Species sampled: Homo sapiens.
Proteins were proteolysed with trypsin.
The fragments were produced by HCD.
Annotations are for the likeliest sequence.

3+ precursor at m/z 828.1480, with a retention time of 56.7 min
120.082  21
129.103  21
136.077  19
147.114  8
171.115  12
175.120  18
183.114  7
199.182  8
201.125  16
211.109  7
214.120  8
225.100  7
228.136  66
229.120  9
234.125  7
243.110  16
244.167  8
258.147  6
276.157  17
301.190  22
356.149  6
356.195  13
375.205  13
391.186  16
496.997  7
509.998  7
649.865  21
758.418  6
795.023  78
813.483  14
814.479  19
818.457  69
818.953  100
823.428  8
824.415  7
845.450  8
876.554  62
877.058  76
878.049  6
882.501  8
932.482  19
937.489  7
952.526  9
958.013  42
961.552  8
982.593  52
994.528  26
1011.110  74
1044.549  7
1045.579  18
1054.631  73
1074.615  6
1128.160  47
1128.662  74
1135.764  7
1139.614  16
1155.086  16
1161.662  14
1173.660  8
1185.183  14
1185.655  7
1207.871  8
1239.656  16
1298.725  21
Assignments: 175.12 (y1 +R) | 1135.76 (y10) | 795.02 (y14++) | 876.55 (y15++ +Y) | 982.59 (y17++ +PD) | 1011.11 (y18++ +G) | 1054.63 (y19++ +S) | 1128.16 (y20++ +F) | 1185.18 (y21++ +N) | 228.14 (b2 +IN) | 375.21 (b3 +F) | 211.11 (b2-NH3) | 120.08 (immonium F) | 136.08 (immonium Y) | 877.06 (y15++ 13C) | 1128.66 (y20++ 13C)
Call: INFSGPDYPSIRPPILILSVKR
Confidence in the match: probable
Not ruled out: none found
Theoretical neutral mass: 2481.4108 Da
Share of listed intensity explained: 49%
Cleavages seen: 9 of 21
Source protein: Poly(A)-specific ribonuclease PNLDC1 (PNLDC1, Q8NA58)
Species: Homo sapiens
Observed mass: 2481.422 Da